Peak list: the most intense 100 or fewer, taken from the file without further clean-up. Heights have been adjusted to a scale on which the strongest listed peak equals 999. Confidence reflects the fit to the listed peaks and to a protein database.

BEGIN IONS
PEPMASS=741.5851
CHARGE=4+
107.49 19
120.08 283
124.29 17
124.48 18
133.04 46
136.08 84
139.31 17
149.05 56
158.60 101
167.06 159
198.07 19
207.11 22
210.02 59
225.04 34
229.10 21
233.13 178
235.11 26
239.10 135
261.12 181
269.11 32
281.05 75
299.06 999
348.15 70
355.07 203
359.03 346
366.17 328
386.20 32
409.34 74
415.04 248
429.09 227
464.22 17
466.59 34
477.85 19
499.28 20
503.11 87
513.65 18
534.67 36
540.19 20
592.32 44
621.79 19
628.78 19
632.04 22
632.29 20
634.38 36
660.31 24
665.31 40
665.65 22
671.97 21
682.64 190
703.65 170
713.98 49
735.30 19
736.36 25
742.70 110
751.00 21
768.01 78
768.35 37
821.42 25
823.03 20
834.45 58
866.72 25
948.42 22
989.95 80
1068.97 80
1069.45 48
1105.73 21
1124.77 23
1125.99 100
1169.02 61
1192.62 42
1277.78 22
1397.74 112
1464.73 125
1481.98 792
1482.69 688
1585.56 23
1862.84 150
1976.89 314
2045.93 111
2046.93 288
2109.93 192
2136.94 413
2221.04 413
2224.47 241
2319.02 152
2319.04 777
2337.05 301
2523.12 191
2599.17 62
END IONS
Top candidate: SNNTSKPSHSVDAHTAEVNC[+57.0215]LSFNPYS (favoured, 80%); none of these (outside chance, 20%)
Measured neutral mass: 2962.311 Da
Fragment assignments: y2 = 269.11; y3 = 366.17; b6 = 632.29; b18 = 1862.84; b19 = 1976.89; b20 = 2136.94; b20++ = 1068.97; b22 = 2337.05; b22++ = 1169.02; b24+++ = 866.72; y3-H2O = 348.15; b22-H2O = 2319.04; F immonium = 120.08; C(cam) immonium = 133.04; Y immonium = 136.08

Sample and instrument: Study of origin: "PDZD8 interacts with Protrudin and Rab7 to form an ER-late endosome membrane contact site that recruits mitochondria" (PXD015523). The sample was obtained from Homo sapiens. Sample details: strain: HCT116; material: cells; treatment: DSP crosslinking; extract: immunoprecipitation, on-bead tryptic digest. Proteolysis: trypsin. The instrument was Q Exactive Plus. These are deconvoluted peaks, so an ion of higher charge, the precursor included, can appear at its 1+ m/z.